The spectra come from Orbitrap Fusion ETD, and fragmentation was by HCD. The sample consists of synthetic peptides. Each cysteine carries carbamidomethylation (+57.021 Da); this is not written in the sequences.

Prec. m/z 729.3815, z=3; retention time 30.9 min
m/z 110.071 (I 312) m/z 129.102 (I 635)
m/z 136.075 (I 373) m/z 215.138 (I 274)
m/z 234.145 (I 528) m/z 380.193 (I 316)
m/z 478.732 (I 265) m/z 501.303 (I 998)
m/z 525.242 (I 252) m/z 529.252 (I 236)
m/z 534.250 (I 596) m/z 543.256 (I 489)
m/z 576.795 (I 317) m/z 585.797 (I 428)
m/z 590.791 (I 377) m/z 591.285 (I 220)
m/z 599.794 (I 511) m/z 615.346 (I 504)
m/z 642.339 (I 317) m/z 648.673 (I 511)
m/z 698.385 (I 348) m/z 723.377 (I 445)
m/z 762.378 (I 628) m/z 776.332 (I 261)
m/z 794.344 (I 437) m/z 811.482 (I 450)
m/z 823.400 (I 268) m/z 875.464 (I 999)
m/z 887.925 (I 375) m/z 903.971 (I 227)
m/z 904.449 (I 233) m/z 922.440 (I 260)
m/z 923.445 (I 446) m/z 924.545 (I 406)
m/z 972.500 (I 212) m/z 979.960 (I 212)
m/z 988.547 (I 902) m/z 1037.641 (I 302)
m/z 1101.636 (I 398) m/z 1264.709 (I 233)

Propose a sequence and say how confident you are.
ELHDNGQKYLIIM[Oxidation]NPGISK [99%]

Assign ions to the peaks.
* 110.071 = immonium H
* 129.102 = y1-H2O
* 136.075 = immonium Y
* 215.138 = a2
* 234.145 = y2
* 380.193 = b3
* 501.303 = y5
* 534.250 = b9-H2O(2+)
* 543.256 = b9(2+)
* 590.791 = b10-H2O(2+)
* 591.285 = b10-NH3(2+)
* 599.794 = b10(2+)
* 615.346 = y6
* 648.673 = y17(3+)
* 698.385 = y7-CH4SO
* 723.377 = precursor-H2O(3+)
* 762.378 = y7
* 776.332 = b7-H2O
* 794.344 = b7
* 875.464 = y8
* 903.971 = y16(2+)
* 922.440 = b8
* 924.545 = y9-CH4SO
* 972.500 = y17(2+)
* 988.547 = y9
* 1037.641 = y10-CH4SO
* 1101.636 = y10
* 1264.709 = y11